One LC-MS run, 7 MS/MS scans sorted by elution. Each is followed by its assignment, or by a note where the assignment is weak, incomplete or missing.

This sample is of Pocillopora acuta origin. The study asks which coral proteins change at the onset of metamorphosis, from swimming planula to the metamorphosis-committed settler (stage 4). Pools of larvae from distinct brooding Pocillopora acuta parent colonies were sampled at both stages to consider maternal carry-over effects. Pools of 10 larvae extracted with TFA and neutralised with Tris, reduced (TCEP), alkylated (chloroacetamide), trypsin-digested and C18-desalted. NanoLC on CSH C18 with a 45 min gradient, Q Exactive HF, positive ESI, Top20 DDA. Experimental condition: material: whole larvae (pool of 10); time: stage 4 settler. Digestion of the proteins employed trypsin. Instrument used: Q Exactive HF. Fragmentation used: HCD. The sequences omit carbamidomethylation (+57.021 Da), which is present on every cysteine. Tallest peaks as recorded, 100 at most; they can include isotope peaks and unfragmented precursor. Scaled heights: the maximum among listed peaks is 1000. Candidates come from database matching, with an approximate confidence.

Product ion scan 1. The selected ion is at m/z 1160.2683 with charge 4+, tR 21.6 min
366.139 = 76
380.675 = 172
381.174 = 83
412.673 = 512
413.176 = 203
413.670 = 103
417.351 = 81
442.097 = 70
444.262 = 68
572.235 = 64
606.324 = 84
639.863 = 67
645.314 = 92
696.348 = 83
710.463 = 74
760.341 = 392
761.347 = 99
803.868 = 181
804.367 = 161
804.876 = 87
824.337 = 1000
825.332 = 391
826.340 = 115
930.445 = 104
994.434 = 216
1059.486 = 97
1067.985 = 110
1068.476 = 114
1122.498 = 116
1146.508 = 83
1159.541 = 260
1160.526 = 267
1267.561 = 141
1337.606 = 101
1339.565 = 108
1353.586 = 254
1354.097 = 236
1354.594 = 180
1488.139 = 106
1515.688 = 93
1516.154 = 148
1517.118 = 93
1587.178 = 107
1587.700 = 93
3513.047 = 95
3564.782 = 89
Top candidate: no confident match

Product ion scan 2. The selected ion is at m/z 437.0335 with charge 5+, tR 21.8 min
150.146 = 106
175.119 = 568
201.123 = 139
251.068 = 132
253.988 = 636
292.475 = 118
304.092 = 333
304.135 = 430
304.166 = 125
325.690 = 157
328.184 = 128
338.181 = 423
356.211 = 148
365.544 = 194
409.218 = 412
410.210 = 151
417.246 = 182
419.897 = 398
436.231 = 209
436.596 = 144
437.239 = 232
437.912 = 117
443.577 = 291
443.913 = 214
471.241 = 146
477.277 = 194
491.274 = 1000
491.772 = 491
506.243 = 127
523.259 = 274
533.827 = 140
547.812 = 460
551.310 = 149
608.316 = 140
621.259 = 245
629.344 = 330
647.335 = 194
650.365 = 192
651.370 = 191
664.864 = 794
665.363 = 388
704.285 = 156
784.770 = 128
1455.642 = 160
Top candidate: not identified

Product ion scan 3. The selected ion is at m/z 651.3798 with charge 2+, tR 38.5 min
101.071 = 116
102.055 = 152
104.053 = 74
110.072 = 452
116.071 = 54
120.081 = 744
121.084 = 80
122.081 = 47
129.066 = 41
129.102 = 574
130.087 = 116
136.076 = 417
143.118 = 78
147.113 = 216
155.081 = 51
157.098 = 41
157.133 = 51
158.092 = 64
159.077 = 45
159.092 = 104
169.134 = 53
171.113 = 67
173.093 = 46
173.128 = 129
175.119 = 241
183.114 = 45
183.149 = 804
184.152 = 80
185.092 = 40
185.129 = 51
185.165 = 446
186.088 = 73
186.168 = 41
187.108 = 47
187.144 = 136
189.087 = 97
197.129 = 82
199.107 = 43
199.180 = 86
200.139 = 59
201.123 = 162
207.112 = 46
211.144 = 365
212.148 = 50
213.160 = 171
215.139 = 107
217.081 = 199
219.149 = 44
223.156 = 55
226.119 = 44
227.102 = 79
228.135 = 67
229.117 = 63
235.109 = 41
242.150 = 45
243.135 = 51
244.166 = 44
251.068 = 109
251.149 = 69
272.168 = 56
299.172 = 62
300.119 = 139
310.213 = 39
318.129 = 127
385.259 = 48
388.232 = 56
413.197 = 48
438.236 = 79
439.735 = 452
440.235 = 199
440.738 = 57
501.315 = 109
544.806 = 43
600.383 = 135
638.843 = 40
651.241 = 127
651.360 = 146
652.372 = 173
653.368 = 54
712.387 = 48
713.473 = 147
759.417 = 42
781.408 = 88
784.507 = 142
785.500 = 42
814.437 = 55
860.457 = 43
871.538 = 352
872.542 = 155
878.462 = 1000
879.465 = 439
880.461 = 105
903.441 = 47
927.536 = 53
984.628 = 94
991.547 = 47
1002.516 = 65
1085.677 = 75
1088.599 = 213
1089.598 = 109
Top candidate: ESTIVLSNGLLR
P(correct): 30%
Ions assigned:
175.119: y1
871.538: y8
984.628: y9
1085.677: y10
217.081: b2
318.129: b3
158.092: y1-NH3
300.119: b3-H2O
413.197: b4-H2O
712.387: b7-H2O
102.055: a1
189.087: a2
872.542: y8 isotope

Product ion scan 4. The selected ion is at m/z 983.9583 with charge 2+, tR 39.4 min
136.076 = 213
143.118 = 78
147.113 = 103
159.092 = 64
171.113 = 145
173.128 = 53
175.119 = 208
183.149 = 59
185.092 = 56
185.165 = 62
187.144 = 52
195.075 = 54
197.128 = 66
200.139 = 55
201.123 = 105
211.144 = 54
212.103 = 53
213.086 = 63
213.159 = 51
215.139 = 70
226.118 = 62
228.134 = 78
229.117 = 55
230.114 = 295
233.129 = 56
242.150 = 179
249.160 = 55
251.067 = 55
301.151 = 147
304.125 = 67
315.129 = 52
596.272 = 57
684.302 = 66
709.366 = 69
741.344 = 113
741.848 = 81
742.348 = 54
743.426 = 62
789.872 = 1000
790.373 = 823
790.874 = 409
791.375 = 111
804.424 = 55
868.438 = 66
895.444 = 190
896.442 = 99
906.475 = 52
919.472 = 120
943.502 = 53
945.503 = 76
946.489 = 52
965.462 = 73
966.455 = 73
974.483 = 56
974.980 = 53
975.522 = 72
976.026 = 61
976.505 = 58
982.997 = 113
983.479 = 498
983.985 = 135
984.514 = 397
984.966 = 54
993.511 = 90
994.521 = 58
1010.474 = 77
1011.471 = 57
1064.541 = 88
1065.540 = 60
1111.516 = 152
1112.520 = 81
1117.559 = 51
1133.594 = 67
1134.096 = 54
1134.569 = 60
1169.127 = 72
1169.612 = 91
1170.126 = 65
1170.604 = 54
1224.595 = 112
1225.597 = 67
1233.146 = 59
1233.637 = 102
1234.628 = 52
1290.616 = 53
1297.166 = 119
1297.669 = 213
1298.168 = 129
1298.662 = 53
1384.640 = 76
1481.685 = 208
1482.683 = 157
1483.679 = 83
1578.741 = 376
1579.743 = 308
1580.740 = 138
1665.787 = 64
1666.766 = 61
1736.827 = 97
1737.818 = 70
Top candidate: no reliable match

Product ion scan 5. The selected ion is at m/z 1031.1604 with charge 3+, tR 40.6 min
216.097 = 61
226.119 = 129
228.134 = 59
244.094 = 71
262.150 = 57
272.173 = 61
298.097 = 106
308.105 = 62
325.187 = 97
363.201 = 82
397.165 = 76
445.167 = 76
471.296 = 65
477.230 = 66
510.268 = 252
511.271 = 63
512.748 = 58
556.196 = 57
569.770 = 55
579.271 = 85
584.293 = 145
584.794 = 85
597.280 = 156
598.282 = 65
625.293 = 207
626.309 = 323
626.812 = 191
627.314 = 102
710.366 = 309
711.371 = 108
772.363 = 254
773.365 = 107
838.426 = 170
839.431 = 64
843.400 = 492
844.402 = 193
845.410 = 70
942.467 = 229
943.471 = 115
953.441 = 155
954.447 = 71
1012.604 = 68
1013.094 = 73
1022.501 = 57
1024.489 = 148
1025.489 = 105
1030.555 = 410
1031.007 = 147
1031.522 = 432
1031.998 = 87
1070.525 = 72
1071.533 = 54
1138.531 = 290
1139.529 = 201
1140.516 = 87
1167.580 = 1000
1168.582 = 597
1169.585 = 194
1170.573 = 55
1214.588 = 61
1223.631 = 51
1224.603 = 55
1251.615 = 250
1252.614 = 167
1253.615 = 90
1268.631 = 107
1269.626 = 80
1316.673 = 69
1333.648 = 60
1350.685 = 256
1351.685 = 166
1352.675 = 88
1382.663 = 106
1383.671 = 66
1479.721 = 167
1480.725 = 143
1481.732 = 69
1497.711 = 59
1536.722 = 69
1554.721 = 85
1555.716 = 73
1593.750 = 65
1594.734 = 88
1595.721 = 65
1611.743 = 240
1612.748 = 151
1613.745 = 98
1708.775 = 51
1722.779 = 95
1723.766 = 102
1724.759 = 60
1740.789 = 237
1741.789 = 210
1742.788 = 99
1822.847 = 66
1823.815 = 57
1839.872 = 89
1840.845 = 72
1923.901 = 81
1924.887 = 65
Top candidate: unidentified

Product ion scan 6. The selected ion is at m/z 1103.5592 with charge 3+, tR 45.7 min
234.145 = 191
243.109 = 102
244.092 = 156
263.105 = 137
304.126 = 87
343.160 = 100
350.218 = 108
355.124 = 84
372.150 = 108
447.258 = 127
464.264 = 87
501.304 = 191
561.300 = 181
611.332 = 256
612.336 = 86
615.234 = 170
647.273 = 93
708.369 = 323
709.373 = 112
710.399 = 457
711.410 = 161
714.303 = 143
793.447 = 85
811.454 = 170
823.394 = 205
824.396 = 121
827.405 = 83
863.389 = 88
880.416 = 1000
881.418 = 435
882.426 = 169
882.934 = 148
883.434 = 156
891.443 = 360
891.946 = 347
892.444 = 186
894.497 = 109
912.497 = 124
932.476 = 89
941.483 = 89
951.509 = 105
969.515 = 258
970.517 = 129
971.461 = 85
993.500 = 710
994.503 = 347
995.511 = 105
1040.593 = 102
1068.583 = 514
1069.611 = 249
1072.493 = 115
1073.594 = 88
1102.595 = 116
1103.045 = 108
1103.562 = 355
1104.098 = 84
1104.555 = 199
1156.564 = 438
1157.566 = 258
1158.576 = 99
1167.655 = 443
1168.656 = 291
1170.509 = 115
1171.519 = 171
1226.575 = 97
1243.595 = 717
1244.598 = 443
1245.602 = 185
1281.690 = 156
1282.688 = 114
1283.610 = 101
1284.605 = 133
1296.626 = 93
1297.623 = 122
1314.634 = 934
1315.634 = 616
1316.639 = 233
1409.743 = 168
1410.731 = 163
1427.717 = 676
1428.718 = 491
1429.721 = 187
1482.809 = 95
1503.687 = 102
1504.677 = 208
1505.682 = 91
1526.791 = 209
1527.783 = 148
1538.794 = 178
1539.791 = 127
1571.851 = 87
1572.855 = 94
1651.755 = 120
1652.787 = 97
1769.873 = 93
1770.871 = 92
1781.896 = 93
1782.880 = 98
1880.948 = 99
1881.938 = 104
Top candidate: no peptide assigned
Part of the spectrum fits: VLHNFVTTGVVNQENEVIASYIGDFNNVSK, 3+, precursor 1103.23. Ions: y2 234.145, b3 350.218, y4 447.258, b4 464.264, y5 561.300, b5 611.332, y6 708.369, b6 710.399, y7 823.394, y8 880.416, b8 912.497, b9 969.515, y9 993.500, b10 1068.583, y10 1156.564, b11 1167.655, y11 1243.595, b12 1281.690, y12 1314.634, y13 1427.717, y14 1526.791, b14 1538.794, y16 1769.873, b17 1880.948

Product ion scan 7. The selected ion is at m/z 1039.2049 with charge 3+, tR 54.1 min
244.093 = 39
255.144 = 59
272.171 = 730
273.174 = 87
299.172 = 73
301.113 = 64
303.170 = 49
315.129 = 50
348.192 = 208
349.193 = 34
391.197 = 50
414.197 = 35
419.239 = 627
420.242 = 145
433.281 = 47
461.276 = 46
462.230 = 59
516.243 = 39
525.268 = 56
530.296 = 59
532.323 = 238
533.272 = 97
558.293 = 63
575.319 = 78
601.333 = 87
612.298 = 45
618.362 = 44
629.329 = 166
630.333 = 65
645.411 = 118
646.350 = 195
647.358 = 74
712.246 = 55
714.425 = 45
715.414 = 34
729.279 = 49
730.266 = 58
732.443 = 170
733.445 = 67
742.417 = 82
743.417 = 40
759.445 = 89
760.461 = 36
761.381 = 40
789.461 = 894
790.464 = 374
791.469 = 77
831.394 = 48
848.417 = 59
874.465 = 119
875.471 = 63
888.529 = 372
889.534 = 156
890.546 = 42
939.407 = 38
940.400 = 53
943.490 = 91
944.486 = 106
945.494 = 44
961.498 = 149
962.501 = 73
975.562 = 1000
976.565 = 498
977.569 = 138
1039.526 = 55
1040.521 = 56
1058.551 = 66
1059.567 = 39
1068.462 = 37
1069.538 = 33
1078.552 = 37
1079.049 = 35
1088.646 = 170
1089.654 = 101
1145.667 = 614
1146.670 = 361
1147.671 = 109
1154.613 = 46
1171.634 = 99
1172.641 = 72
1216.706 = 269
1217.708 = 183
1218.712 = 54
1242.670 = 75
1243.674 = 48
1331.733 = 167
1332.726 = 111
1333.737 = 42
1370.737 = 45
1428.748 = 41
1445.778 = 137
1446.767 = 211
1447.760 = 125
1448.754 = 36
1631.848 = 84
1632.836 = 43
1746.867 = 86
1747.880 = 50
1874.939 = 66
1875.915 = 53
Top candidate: no reliable match